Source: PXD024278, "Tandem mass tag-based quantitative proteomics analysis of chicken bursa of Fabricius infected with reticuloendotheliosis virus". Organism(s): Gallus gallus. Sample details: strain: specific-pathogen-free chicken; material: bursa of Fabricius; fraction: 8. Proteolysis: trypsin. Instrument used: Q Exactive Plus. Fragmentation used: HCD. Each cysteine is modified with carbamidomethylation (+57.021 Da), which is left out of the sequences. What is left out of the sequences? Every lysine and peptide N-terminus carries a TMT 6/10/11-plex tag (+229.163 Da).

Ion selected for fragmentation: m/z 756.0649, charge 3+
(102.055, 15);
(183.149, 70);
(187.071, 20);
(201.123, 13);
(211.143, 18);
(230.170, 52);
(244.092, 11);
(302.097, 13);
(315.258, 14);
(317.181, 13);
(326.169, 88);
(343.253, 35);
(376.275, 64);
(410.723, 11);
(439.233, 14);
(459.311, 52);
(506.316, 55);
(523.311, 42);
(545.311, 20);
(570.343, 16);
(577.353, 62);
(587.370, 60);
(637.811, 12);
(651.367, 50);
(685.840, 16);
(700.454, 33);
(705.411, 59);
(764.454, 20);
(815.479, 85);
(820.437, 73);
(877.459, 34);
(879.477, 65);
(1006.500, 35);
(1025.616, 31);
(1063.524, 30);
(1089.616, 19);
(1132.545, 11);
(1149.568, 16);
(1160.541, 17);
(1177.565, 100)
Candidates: {"IYAQDGEGNPIDIQM[+15.9949]K": "99%"}
Mods: oxidation on M15; Chemical formula: C93[13C]8H162N22[15N]2O32S; Organism: Gallus gallus; Observed mass: 2265.173 Da; Order taken from the database: P10-I11
Peak annotations: 376.275 is y1 | 523.311 is y2 | 651.367 is y3 | 764.454 is y4 | 879.477 is y5 | 1089.616 is y7 | 545.311 is y7 2+ | 343.253 is b1 | 506.316 is b2 | 577.353 is b3 | 705.411 is b4 | 820.437 is b5 | 877.459 is b6 | 1006.500 is b7 | 1063.524 is b8 | 1177.565 is b9 | 459.311 is y2-CH4SO | 587.370 is y3-CH4SO | 700.454 is y4-CH4SO | 815.479 is y5-CH4SO | 1025.616 is y7-CH4SO | 1160.541 is b9-NH3 | 315.258 is a1 | 1149.568 is a9 | 183.149 is internal PI-CO | 187.071 is internal GE | 211.143 is internal PI | 244.092 is internal QD | 302.097 is internal DGE | 326.169 is internal PID | 102.055 is imm. E | 230.170 is intact tag